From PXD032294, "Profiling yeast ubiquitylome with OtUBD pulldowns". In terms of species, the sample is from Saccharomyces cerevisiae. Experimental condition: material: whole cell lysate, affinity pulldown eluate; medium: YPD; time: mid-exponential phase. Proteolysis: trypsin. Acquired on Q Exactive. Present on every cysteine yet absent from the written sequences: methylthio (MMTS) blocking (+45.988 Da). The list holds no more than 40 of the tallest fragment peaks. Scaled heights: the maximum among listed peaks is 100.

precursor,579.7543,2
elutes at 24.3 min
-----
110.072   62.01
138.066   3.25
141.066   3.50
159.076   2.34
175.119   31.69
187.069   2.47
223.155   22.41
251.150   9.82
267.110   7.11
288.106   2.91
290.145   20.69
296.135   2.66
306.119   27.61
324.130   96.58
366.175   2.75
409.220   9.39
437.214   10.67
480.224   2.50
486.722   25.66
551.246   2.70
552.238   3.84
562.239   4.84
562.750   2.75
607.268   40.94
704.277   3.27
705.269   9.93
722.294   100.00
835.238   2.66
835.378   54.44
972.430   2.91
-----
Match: GEHIN(deam)STEDR
Assignment confidence: 0.99
Calculated mass: 1157.4949 Da; Precursor error: -0.7 ppm; Matched intensity: 96%; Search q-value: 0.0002; Source protein: Glucose-6-phosphate isomerase (PGI1, P12709); Stretches of unproven order: S6-E8
Assigned peaks: 175.119 y1, 290.145 y2, 607.268 y5, 722.294 y6, 835.378 y7, 972.430 y8, 486.722 y8(2+), 551.246 y9(2+), 187.069 b2, 324.130 b3, 437.214 b4, 552.238 b5, 704.277 y6-H2O, 705.269 y6-NH3, 306.119 b3-H2O, 159.076 a2, 296.135 a3, 409.220 a4, 223.155 int. HI-CO, 251.150 int. HI, 267.110 int. EH, 366.175 int. HIN(deam), 110.072 H immonium